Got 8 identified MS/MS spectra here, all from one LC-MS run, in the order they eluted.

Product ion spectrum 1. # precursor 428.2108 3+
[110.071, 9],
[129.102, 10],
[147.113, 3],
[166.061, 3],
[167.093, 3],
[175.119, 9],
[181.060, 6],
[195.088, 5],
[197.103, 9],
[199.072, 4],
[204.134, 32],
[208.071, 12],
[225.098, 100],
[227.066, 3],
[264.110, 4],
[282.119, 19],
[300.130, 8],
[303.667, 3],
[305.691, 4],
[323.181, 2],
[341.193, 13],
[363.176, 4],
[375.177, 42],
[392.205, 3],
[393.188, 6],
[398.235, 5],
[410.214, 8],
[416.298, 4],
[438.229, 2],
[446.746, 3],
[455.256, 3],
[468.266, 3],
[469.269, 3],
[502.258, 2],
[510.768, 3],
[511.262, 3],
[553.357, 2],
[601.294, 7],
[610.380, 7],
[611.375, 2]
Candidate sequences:
1. EDENGQGHLKR 90%
Matched intensity: 14%
Cleavages seen: 6 of 10
Assigned peaks:
[110.071, 9] = H immonium,
[129.102, 10] = n/a,
[147.113, 3] = n/a,
[166.061, 3] = n/a,
[167.093, 3] = n/a,
[175.119, 9] = y1,
[181.060, 6] = n/a,
[195.088, 5] = n/a,
[197.103, 9] = n/a,
[199.072, 4] = n/a,
[204.134, 32] = n/a,
[208.071, 12] = n/a,
[225.098, 100] = n/a,
[227.066, 3] = b2-H2O,
[264.110, 4] = n/a,
[282.119, 19] = n/a,
[300.130, 8] = n/a,
[303.667, 3] = n/a,
[305.691, 4] = y5 2+,
[323.181, 2] = n/a,
[341.193, 13] = n/a,
[363.176, 4] = n/a,
[375.177, 42] = n/a,
[392.205, 3] = n/a,
[393.188, 6] = n/a,
[398.235, 5] = y7 2+,
[410.214, 8] = n/a,
[416.298, 4] = y3,
[438.229, 2] = n/a,
[446.746, 3] = y8-NH3 2+,
[455.256, 3] = y8 2+,
[468.266, 3] = n/a,
[469.269, 3] = n/a,
[502.258, 2] = n/a,
[510.768, 3] = y9-H2O 2+,
[511.262, 3] = y9-NH3 2+,
[553.357, 2] = y4,
[601.294, 7] = n/a,
[610.380, 7] = y5,
[611.375, 2] = n/a

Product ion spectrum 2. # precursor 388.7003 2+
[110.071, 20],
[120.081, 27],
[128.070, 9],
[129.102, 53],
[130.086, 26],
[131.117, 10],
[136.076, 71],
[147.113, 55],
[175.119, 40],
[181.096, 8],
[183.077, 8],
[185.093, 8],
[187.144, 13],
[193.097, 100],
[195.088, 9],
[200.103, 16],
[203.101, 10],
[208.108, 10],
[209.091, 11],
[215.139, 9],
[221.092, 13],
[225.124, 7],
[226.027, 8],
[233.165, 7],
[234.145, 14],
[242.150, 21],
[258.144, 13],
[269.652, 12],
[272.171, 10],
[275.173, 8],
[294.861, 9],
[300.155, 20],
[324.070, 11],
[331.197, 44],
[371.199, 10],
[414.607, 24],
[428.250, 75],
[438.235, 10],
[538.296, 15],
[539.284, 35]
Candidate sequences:
1. GYQPPSK 98%
Matched intensity: 59%
Cleavages seen: 5 of 6
Assigned peaks:
[110.071, 20] = n/a,
[120.081, 27] = n/a,
[128.070, 9] = n/a,
[129.102, 53] = y1-H2O,
[130.086, 26] = y1-NH3,
[131.117, 10] = n/a,
[136.076, 71] = Y immonium,
[147.113, 55] = y1,
[175.119, 40] = n/a,
[181.096, 8] = n/a,
[183.077, 8] = n/a,
[185.093, 8] = int. PS,
[187.144, 13] = n/a,
[193.097, 100] = a2,
[195.088, 9] = n/a,
[200.103, 16] = n/a,
[203.101, 10] = n/a,
[208.108, 10] = n/a,
[209.091, 11] = n/a,
[215.139, 9] = n/a,
[221.092, 13] = b2,
[225.124, 7] = n/a,
[226.027, 8] = n/a,
[233.165, 7] = n/a,
[234.145, 14] = y2,
[242.150, 21] = n/a,
[258.144, 13] = n/a,
[269.652, 12] = y5-H2O 2+,
[272.171, 10] = n/a,
[275.173, 8] = n/a,
[294.861, 9] = n/a,
[300.155, 20] = n/a,
[324.070, 11] = n/a,
[331.197, 44] = y3,
[371.199, 10] = n/a,
[414.607, 24] = n/a,
[428.250, 75] = y4,
[438.235, 10] = n/a,
[538.296, 15] = y5-H2O,
[539.284, 35] = y5-NH3

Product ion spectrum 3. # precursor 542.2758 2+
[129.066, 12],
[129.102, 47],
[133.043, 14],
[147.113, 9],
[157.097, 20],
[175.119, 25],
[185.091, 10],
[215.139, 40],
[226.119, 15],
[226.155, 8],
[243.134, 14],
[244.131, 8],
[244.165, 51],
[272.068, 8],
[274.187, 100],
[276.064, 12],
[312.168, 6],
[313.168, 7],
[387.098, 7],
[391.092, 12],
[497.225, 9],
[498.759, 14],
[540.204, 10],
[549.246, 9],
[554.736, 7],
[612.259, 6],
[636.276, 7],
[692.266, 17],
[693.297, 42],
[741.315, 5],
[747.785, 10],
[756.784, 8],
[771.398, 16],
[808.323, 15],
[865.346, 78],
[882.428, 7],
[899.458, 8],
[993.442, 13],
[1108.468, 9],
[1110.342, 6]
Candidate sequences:
1. SPQGQNEVPK 99%
Matched intensity: 27%
Cleavages seen: 6 of 9
Assigned peaks:
[129.066, 12] = n/a,
[129.102, 47] = y1-H2O,
[133.043, 14] = n/a,
[147.113, 9] = y1,
[157.097, 20] = a2,
[175.119, 25] = n/a,
[185.091, 10] = b2,
[215.139, 40] = n/a,
[226.119, 15] = n/a,
[226.155, 8] = y2-H2O,
[243.134, 14] = n/a,
[244.131, 8] = n/a,
[244.165, 51] = y2,
[272.068, 8] = n/a,
[274.187, 100] = n/a,
[276.064, 12] = n/a,
[312.168, 6] = n/a,
[313.168, 7] = n/a,
[387.098, 7] = n/a,
[391.092, 12] = n/a,
[497.225, 9] = n/a,
[498.759, 14] = y9 2+,
[540.204, 10] = n/a,
[549.246, 9] = n/a,
[554.736, 7] = n/a,
[612.259, 6] = n/a,
[636.276, 7] = n/a,
[692.266, 17] = n/a,
[693.297, 42] = n/a,
[741.315, 5] = b7,
[747.785, 10] = n/a,
[756.784, 8] = n/a,
[771.398, 16] = y7,
[808.323, 15] = n/a,
[865.346, 78] = n/a,
[882.428, 7] = y8-NH3,
[899.458, 8] = y8,
[993.442, 13] = n/a,
[1108.468, 9] = n/a,
[1110.342, 6] = n/a
Probably co-isolated: IEC[+57.0215]DDKGDGSC[+57.0215]DVR/3 at m/z 542.55, with 175.119: y1, 243.134: b2, 274.187: y2, 549.246: y4, 636.276: y5, 693.297: y6, 808.323: y7, 865.346: y8, 993.442: y9, 1108.468: y10

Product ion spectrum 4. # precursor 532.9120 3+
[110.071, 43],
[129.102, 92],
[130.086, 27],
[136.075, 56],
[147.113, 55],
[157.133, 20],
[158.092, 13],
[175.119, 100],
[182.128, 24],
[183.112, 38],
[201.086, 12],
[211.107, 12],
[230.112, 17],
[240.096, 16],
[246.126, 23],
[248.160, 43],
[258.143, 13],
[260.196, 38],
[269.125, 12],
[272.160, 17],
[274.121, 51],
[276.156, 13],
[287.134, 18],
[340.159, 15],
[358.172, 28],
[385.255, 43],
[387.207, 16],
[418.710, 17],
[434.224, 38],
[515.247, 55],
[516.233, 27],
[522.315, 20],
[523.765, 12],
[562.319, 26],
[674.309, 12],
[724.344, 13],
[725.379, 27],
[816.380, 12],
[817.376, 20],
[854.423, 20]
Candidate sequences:
1. QENSEQNNMHPIR 90%
Matched intensity: 22%
Cleavages seen: 3 of 12
Assigned peaks:
[110.071, 43] = H immonium,
[129.102, 92] = n/a,
[130.086, 27] = n/a,
[136.075, 56] = n/a,
[147.113, 55] = n/a,
[157.133, 20] = n/a,
[158.092, 13] = y1-NH3,
[175.119, 100] = y1,
[182.128, 24] = n/a,
[183.112, 38] = n/a,
[201.086, 12] = n/a,
[211.107, 12] = n/a,
[230.112, 17] = a2,
[240.096, 16] = b2-H2O,
[246.126, 23] = n/a,
[248.160, 43] = n/a,
[258.143, 13] = n/a,
[260.196, 38] = n/a,
[269.125, 12] = n/a,
[272.160, 17] = n/a,
[274.121, 51] = n/a,
[276.156, 13] = n/a,
[287.134, 18] = n/a,
[340.159, 15] = n/a,
[358.172, 28] = n/a,
[385.255, 43] = y3,
[387.207, 16] = n/a,
[418.710, 17] = n/a,
[434.224, 38] = n/a,
[515.247, 55] = n/a,
[516.233, 27] = n/a,
[522.315, 20] = y4,
[523.765, 12] = n/a,
[562.319, 26] = n/a,
[674.309, 12] = n/a,
[724.344, 13] = n/a,
[725.379, 27] = n/a,
[816.380, 12] = n/a,
[817.376, 20] = n/a,
[854.423, 20] = n/a

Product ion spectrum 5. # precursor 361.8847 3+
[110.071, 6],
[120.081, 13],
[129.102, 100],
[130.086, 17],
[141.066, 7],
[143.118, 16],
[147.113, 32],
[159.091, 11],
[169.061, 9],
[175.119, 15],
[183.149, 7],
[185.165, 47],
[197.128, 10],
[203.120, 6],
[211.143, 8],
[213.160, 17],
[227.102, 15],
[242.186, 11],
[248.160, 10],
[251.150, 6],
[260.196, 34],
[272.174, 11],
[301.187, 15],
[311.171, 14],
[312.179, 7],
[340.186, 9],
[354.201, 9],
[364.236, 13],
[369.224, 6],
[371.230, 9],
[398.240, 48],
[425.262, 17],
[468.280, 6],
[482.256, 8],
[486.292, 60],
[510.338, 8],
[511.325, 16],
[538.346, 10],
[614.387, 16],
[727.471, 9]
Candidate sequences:
1. EGAVLKPELK 99%
Matched intensity: 47%
Cleavages seen: 5 of 9
Assigned peaks:
[110.071, 6] = n/a,
[120.081, 13] = n/a,
[129.102, 100] = y1-H2O,
[130.086, 17] = y1-NH3,
[141.066, 7] = n/a,
[143.118, 16] = n/a,
[147.113, 32] = y1,
[159.091, 11] = n/a,
[169.061, 9] = b2-H2O,
[175.119, 15] = n/a,
[183.149, 7] = n/a,
[185.165, 47] = n/a,
[197.128, 10] = n/a,
[203.120, 6] = n/a,
[211.143, 8] = n/a,
[213.160, 17] = n/a,
[227.102, 15] = n/a,
[242.186, 11] = y2-H2O,
[248.160, 10] = n/a,
[251.150, 6] = n/a,
[260.196, 34] = y2,
[272.174, 11] = n/a,
[301.187, 15] = n/a,
[311.171, 14] = n/a,
[312.179, 7] = n/a,
[340.186, 9] = int. PEL,
[354.201, 9] = n/a,
[364.236, 13] = y6 2+,
[369.224, 6] = n/a,
[371.230, 9] = y3-H2O,
[398.240, 48] = n/a,
[425.262, 17] = n/a,
[468.280, 6] = y4-H2O,
[482.256, 8] = n/a,
[486.292, 60] = y4,
[510.338, 8] = n/a,
[511.325, 16] = n/a,
[538.346, 10] = n/a,
[614.387, 16] = y5,
[727.471, 9] = y6

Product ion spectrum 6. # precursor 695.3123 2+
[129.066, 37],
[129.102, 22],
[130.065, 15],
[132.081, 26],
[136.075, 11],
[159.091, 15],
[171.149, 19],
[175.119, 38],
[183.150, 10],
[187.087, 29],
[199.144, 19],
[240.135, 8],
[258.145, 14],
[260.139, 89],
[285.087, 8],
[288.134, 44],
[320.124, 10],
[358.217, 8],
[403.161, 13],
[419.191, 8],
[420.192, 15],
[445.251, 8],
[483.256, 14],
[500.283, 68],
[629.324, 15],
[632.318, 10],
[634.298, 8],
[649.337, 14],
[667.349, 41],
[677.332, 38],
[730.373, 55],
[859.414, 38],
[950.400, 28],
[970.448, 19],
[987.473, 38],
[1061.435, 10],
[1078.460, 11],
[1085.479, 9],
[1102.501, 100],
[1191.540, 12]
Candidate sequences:
1. TWDQETEPVER 90%
Matched intensity: 56%
Cleavages seen: 7 of 10
Assigned peaks:
[129.066, 37] = n/a,
[129.102, 22] = n/a,
[130.065, 15] = n/a,
[132.081, 26] = n/a,
[136.075, 11] = n/a,
[159.091, 15] = W immonium,
[171.149, 19] = n/a,
[175.119, 38] = y1,
[183.150, 10] = n/a,
[187.087, 29] = n/a,
[199.144, 19] = n/a,
[240.135, 8] = n/a,
[258.145, 14] = n/a,
[260.139, 89] = a2,
[285.087, 8] = n/a,
[288.134, 44] = b2,
[320.124, 10] = n/a,
[358.217, 8] = n/a,
[403.161, 13] = b3,
[419.191, 8] = n/a,
[420.192, 15] = n/a,
[445.251, 8] = n/a,
[483.256, 14] = y4-NH3,
[500.283, 68] = y4,
[629.324, 15] = y5,
[632.318, 10] = n/a,
[634.298, 8] = n/a,
[649.337, 14] = n/a,
[667.349, 41] = n/a,
[677.332, 38] = n/a,
[730.373, 55] = y6,
[859.414, 38] = y7,
[950.400, 28] = n/a,
[970.448, 19] = y8-NH3,
[987.473, 38] = y8,
[1061.435, 10] = n/a,
[1078.460, 11] = n/a,
[1085.479, 9] = y9-NH3,
[1102.501, 100] = y9,
[1191.540, 12] = n/a
Probably co-isolated: VVIQSNDDIAC[+57.0215]R/2 at m/z 695.35, with 199.144: b2, 634.298: y5, 950.400: y8, 1078.460: y9, 1191.540: y10

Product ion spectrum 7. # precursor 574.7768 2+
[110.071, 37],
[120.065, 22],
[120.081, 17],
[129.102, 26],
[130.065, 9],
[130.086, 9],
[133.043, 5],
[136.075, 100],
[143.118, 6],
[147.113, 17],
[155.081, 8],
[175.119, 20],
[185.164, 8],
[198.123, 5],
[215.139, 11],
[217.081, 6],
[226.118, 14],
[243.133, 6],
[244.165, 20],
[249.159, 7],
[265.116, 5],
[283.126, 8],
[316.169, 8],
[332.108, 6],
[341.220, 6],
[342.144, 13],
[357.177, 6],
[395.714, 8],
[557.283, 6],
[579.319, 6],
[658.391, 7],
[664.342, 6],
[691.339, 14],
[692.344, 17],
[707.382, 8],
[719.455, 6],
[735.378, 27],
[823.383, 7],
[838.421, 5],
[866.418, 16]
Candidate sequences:
1. LENLHGAMYT 90%
Matched intensity: 48%
Cleavages seen: 6 of 9
Assigned peaks:
[110.071, 37] = H immonium,
[120.065, 22] = y1,
[120.081, 17] = n/a,
[129.102, 26] = n/a,
[130.065, 9] = n/a,
[130.086, 9] = n/a,
[133.043, 5] = n/a,
[136.075, 100] = Y immonium,
[143.118, 6] = n/a,
[147.113, 17] = n/a,
[155.081, 8] = n/a,
[175.119, 20] = n/a,
[185.164, 8] = n/a,
[198.123, 5] = n/a,
[215.139, 11] = a2,
[217.081, 6] = n/a,
[226.118, 14] = n/a,
[243.133, 6] = b2,
[244.165, 20] = n/a,
[249.159, 7] = n/a,
[265.116, 5] = y2-H2O,
[283.126, 8] = y2,
[316.169, 8] = n/a,
[332.108, 6] = n/a,
[341.220, 6] = n/a,
[342.144, 13] = n/a,
[357.177, 6] = b3,
[395.714, 8] = n/a,
[557.283, 6] = n/a,
[579.319, 6] = n/a,
[658.391, 7] = n/a,
[664.342, 6] = b6,
[691.339, 14] = n/a,
[692.344, 17] = n/a,
[707.382, 8] = a7,
[719.455, 6] = n/a,
[735.378, 27] = b7,
[823.383, 7] = n/a,
[838.421, 5] = a8,
[866.418, 16] = b8

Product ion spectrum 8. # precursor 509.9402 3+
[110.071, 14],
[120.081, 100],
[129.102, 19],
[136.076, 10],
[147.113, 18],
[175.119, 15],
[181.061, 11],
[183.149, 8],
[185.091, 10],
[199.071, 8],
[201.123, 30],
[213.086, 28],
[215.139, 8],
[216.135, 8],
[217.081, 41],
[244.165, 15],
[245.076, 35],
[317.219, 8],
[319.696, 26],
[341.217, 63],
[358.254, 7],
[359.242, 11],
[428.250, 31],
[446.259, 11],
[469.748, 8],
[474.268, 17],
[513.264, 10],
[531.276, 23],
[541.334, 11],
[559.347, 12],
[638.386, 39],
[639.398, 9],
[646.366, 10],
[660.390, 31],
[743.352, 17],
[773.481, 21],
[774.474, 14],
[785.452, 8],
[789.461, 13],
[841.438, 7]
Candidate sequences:
1. SKESVPDFPLSPPK 99%
Matched intensity: 64%
Cleavages seen: 9 of 13
Assigned peaks:
[110.071, 14] = n/a,
[120.081, 100] = F immonium,
[129.102, 19] = y1-H2O,
[136.076, 10] = n/a,
[147.113, 18] = y1,
[175.119, 15] = n/a,
[181.061, 11] = n/a,
[183.149, 8] = n/a,
[185.091, 10] = int. SP,
[199.071, 8] = int. ES-H2O,
[201.123, 30] = int. LS,
[213.086, 28] = int. PD,
[215.139, 8] = n/a,
[216.135, 8] = b2,
[217.081, 41] = int. ES,
[244.165, 15] = y2,
[245.076, 35] = n/a,
[317.219, 8] = n/a,
[319.696, 26] = y6 2+,
[341.217, 63] = y3,
[358.254, 7] = n/a,
[359.242, 11] = n/a,
[428.250, 31] = y4,
[446.259, 11] = n/a,
[469.748, 8] = n/a,
[474.268, 17] = n/a,
[513.264, 10] = b5-H2O,
[531.276, 23] = b5,
[541.334, 11] = y5,
[559.347, 12] = n/a,
[638.386, 39] = y6,
[639.398, 9] = n/a,
[646.366, 10] = n/a,
[660.390, 31] = n/a,
[743.352, 17] = b7,
[773.481, 21] = n/a,
[774.474, 14] = n/a,
[785.452, 8] = y7,
[789.461, 13] = n/a,
[841.438, 7] = n/a

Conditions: The origin of the sample is Mus musculus. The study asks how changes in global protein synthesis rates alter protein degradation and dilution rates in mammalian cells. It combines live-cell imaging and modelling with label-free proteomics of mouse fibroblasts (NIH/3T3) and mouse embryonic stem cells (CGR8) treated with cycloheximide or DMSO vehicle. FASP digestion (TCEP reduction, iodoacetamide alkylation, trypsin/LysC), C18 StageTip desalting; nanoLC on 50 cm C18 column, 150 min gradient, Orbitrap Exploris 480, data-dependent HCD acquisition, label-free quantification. Enzyme used for proteolysis: trypsin. Fragmentation by HCD; spectra measured on Orbitrap Exploris 480.